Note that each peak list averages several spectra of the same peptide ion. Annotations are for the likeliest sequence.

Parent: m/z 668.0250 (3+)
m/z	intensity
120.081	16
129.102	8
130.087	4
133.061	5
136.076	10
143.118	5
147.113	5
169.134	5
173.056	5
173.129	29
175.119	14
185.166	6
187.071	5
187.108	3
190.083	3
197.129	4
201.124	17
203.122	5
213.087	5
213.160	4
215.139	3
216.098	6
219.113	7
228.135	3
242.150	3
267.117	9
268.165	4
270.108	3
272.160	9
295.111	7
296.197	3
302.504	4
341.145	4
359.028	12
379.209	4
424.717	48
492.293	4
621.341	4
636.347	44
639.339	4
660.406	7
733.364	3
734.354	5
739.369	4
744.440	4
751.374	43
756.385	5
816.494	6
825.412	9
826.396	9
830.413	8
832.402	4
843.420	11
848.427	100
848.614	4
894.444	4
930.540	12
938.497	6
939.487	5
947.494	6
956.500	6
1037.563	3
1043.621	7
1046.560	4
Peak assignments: imm(F) at 120.08, internal VP-CO at 169.13, internal N[+0.9840]G at 173.06, a2 at 173.13, y1 at 175.12, internal LV-CO at 185.17, internal GE at 187.07, internal VP at 197.13, b2 at 201.12, internal PN[+0.9840] at 213.09, internal LV at 213.16, internal NT at 216.10, internal PN[+0.9840]G at 270.11, b3 at 272.16, internal VVP at 296.20, y3 at 379.21, y8++ at 424.72, y4 at 492.29, y6 at 636.35, y7-H2O at 733.36, y7-NH3 at 734.35, y7 at 751.37, b9-H2O at 825.41, b9-NH3 at 826.40, y8-H2O at 830.41, b9 at 843.42, y8 at 848.43, b10-H2O at 938.50, b10-NH3 at 939.49, y9 at 947.49, b10 at 956.50, b11-H2O at 1037.56, y10 at 1046.56
Sequence: TVAVNTAGELVVPN[+0.9840]GSIGFR
Est. probability: 0.99
Alternative assignments: none
Taxon: Escherichia coli
Stretches of unproven order: T1-V2, V4-E9, G15-S16, G18-F19

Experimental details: The sample is from Escherichia coli. Precursor fragmentation: HCD.